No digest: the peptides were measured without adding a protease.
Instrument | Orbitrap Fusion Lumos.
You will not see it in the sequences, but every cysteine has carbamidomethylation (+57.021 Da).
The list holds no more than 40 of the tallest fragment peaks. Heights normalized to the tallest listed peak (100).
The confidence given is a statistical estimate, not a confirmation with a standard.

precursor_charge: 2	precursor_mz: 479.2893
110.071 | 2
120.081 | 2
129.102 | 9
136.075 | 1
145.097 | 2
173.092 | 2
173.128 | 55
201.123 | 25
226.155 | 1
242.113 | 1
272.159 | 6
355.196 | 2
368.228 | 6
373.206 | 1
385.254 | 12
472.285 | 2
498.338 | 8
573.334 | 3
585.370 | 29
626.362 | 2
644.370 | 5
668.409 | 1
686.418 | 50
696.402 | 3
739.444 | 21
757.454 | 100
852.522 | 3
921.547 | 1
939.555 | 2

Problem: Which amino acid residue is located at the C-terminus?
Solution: The residue is leucine or isoleucine (L/I).

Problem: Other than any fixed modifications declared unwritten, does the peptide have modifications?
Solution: The answer is no.

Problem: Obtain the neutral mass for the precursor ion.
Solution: In daltons, 956.564, from (m/z − 1.00728) × 2.

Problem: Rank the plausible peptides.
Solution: SLATSLPRL
Confidence in the match: 0.99

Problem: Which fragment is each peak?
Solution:
ion	m/z
y7	757.454
a2	173.128
y6	686.418
y5	585.370
b2	201.123
y7-18	739.444
y3	385.254
y4	498.338
y3-17	368.228
b3	272.159
y8-18	852.522
internal AT	173.092
internal AT-28	145.097
b4-18	355.196
y6-18	668.409
b4	373.206

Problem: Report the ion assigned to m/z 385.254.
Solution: m/z 385.254 is due to y3, that is, the last 3 residues (PRL), charge 1+.

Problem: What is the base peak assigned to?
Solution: m/z 757.454 corresponds to y7, i.e. the last 7 residues (ATSLPRL), charge 1+.

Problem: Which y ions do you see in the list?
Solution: y3, y4, y5, y6 and y7.

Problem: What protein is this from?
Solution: TELO2-interacting protein 1 homolog (TTI1, O43156, Homo sapiens), residues 380 to 388.